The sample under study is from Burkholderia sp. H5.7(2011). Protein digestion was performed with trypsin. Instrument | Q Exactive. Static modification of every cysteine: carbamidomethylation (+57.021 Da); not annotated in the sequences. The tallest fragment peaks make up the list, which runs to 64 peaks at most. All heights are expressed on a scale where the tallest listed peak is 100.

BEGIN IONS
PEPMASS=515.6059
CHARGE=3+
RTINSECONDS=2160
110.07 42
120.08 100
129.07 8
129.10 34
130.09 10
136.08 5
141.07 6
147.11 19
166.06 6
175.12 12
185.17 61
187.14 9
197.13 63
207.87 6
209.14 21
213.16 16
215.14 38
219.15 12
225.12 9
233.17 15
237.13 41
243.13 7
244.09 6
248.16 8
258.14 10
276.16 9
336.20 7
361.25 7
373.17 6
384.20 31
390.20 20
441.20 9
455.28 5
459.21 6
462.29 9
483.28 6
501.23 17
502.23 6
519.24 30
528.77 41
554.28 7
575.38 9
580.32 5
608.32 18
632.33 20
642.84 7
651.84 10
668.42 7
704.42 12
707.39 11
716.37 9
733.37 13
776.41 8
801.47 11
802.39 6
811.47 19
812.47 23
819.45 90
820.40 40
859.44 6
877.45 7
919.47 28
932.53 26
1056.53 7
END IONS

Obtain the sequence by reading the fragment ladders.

With a charge of 3+, the precursor at m/z 515.6059 amounts to 1543.796 Da as a neutral molecule.

y-ion ladder, read starting at the C-terminus, from H2O plus a proton (19.018):
y1 147.11: +128.09 = K
y2 276.16: +129.05 = E
y4 519.24: +243.08 = possibly D + Q, or E + N
y5 632.33: +113.09 = L/I
y6 733.37: +101.04 = T
y7 820.40: +87.03 = S
y8 919.47: +99.07 = V
y9 1056.53: +137.06 = H
Gap from the last y ion to MH+: 488.27 = residues left unassigned

b ions read from the N-terminal end; the starting point is a proton (1.007):
b2 243.13: +242.12 = possibly E + L/I, or K + N
b3 390.20: +147.07 = F

Given the precursor mass, the b ion at 390.20 and the y ion at 1056.53 break bonds that are 99.08 apart: V

Partial sequence: [gap 242.12]FVHVSTL[gap 243.08]EK. Any L could be I.

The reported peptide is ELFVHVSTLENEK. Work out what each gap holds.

242.12 Da is EL, whose residues add up to 242.127.
243.08 Da is EN, whose residues add up to 243.086.
Calculated mass 1543.788 Da; observed 1543.796 Da.

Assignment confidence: 0.99
Fragment annotation:
* 147.11 = y1
* 276.16 = y2
* 519.24 = y4
* 632.33 = y5
* 733.37 = y6
* 820.40 = y7
* 919.47 = y8
* 1056.53 = y9
* 528.77 = y9 2+
* 651.84 = y11 2+
* 243.13 = b2
* 390.20 = b3
* 129.10 = y1-H2O
* 130.09 = y1-NH3
* 258.14 = y2-H2O
* 373.17 = y3-NH3
* 501.23 = y4-H2O
* 802.39 = y7-H2O
* 642.84 = y11-H2O 2+
* 225.12 = b2-H2O
* 608.32 = b5-H2O
* 707.39 = b6-H2O
* 215.14 = a2
* 209.14 = internal-VH-CO
* 237.13 = internal-VH
* 244.09 = internal-EN
* 336.20 = internal-VHV
* 384.20 = internal-FVH
* 110.07 = Imm-H
* 120.08 = Imm-F
Further peaks fit a co-eluting peptide: VLDELTLTK, charge 2, m/z 516.30; its peaks: b2 213.16, y2 248.16, y3 361.25, y4 462.29, y5 575.38, y6 704.42, y7 819.45, y8 932.53